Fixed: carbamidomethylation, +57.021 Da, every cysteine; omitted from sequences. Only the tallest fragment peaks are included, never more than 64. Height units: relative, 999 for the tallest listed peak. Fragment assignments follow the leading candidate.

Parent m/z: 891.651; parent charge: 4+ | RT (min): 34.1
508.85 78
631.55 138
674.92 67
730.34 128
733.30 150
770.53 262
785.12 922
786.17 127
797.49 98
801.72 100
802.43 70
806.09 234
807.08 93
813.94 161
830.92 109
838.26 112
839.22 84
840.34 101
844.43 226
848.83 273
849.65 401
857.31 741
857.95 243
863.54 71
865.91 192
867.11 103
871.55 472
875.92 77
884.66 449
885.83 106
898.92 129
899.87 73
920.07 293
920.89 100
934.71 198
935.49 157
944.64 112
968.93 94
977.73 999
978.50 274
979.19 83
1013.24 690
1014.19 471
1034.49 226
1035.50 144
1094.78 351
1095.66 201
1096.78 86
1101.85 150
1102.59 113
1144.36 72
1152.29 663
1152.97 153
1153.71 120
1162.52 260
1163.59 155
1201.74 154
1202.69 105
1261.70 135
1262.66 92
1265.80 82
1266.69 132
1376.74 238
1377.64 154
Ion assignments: 785.12 y14(2+), 884.66 y16(2+), 920.07 y17(2+), 977.73 y18(2+), 1013.24 y19(2+), 1094.78 y20(2+), 730.34 y20(3+), 1152.29 y21(2+), 1201.74 y22(2+), 801.72 y22(3+), 1265.80 y23(2+), 844.43 y23(3+), 1034.49 b10, 1162.52 b11, 1261.70 b12, 1376.74 b13, 863.54 b16(2+), 898.92 b17(2+), 934.71 b18(2+), 733.30 b7 or y7-H2O, 1035.50 b10+i, 1163.59 b11+i, 1262.66 b12+i, 1377.64 b13+i
Sequence: FIGGDGWDSVQVDYADAAQGQYFANHYAADSPK, 90%
Molecular formula: C160H219N41O53
Matched intensity: 51%
Backbone bonds with an ion: 10 of 32
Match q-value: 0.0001
Protein's organism: Eubacterium limosum
Neutral mass: 3562.575 Da

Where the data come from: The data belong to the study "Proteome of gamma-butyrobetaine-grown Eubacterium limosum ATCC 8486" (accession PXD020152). Origin (species): Eubacterium limosum. Sample conditions: strain: ATCC 8486; genome: CP019962.1; material: cells; treatment: gamma-butyrobetaine as growth substrate; dose: 50 mM; medium: defined anaerobic low salt medium. Enzymatic digestion was performed using trypsin. The peptides were measured on Orbitrap Fusion. Expect fragment mass errors of up to 0.5 m/z.